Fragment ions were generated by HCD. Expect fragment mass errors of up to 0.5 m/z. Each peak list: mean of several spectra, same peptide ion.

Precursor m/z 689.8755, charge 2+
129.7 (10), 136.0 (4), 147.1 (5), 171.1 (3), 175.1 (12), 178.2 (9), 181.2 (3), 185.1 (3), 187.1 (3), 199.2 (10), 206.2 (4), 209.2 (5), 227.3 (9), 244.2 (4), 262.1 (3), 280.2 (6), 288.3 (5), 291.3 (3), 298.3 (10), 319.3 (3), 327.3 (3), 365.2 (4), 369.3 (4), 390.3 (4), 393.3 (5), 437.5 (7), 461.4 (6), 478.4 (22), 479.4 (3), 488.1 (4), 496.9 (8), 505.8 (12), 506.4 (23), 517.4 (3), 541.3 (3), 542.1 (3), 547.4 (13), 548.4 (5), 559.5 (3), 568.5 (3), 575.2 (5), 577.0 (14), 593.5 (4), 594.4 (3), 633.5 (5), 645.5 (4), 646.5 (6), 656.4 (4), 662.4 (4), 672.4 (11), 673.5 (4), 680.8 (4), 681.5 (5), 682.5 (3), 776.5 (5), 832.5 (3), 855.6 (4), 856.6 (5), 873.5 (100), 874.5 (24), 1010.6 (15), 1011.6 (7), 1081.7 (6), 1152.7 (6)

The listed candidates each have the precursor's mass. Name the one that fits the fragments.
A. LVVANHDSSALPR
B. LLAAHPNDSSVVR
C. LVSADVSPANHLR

Choose B, LLAAHPNDSSVVR. Matches among the b and y ions: 3 for A, 18 for B and 4 for C.

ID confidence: 0.99
Annotated peaks:
- 175.1: y1+
- 199.2: a2+
- 209.2: b2-H2O+
- 227.3: b2+
- 280.2: b3-H2O+
- 298.3: b3+
- 369.3: b4+
- 478.4: a5+
- 505.8: y9++
- 506.4: b5+
- 541.3: y10++
- 547.4: y5+
- 548.4: y5+ M+1
- 577.0: y11++
- 633.5: y12++
- 645.5: y6-NH3+
- 662.4: y6+
- 776.5: y7+
- 832.5: b8+
- 855.6: y8-H2O+
- 873.5: y8+
- 874.5: y8+ M+1
- 1010.6: y9+
- 1011.6: y9+ M+1
- 1081.7: y10+
- 1152.7: y11+